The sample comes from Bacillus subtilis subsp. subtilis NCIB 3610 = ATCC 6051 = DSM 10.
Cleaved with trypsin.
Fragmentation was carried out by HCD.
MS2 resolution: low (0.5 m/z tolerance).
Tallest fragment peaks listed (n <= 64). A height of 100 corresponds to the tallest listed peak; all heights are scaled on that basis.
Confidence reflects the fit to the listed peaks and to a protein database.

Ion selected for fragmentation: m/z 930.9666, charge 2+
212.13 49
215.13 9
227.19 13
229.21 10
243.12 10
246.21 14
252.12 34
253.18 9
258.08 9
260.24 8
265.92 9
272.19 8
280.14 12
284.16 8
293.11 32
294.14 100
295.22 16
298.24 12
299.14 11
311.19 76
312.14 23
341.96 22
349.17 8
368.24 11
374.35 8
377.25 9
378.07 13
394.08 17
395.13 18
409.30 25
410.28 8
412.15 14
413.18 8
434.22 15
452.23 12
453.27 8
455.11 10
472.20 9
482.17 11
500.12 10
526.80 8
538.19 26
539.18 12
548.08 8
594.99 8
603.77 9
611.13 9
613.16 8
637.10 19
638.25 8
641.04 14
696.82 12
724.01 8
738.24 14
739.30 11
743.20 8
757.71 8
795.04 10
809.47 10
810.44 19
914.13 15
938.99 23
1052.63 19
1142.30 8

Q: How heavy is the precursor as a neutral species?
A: Computed: 1859.919 Da. Method: (m/z − 1.00728) × 2.

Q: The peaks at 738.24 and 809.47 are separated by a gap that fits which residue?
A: Delta = 71.23; match: alanine (A) (residue mass 71.04).

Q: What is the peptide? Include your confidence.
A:
  NPVTGPEDLEATVEYVK | near certain

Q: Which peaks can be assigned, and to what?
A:
212.13,b2+
229.21,y2-NH3+
246.21,y2+
293.11,b3-H2O+
294.14,b3-NH3+
311.19,b3+
395.13,b4-NH3+
409.30,y3+
410.28,y3+ M+1
412.15,b4+
452.23,b5-NH3+
538.19,y4+ or a6+
548.08,b6-H2O+
738.24,y6+
809.47,y7+
810.44,b8+
1052.63,b10+

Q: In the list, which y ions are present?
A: y2, y3, y6 and y7.

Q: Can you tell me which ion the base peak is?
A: m/z 294.14 is assigned as b3-NH3+, that is, the first 3 residues (NPV), charge 1+ after loss of ammonia.

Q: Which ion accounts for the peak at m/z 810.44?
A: m/z 810.44 is b8+: the first 8 residues (NPVTGPED), charge 1+.